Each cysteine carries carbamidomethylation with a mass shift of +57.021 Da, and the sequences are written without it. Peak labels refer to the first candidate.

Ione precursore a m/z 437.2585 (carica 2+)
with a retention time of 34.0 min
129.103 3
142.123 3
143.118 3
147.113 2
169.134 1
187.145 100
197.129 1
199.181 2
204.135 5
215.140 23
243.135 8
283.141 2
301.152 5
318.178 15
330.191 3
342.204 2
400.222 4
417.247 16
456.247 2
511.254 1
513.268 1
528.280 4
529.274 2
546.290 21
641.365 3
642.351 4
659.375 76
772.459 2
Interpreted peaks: a2+ 187.145, y6+ 659.375, b2+ 215.140, y5+ 546.290, y4+ 417.247, y3+ 318.178, internal-IE 243.135, y3-NH3+ 301.152, y2+ 204.135, y6-NH3+ 642.351, y5-H2O+ 528.280, y4-NH3+ 400.222, y6++ 330.191, y6-H2O+ 641.365, y1-H2O+ 129.103, internal-IEV 342.204, internal-IEVN 456.247, y7+ 772.459, y1+ 147.113, b2-H2O+ 197.129
Rank 1: TIIEVNGK
Estimated probability: 0.99
Close rivals: none close
Formula: C38H68N10O13
Calculated mass: 872.4967 Da
Mass error: +6.5 ppm
Share of listed intensity explained: 95%
Protein match: Septin-7 (SEPTIN7, Q16181)
Residues: 253-260
Taxon: Homo sapiens
Neutral mass: 872.502 Da
Order not fixed by the main ion series: none

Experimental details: In terms of species, the sample is from Homo sapiens. Fragmentation mode: HCD.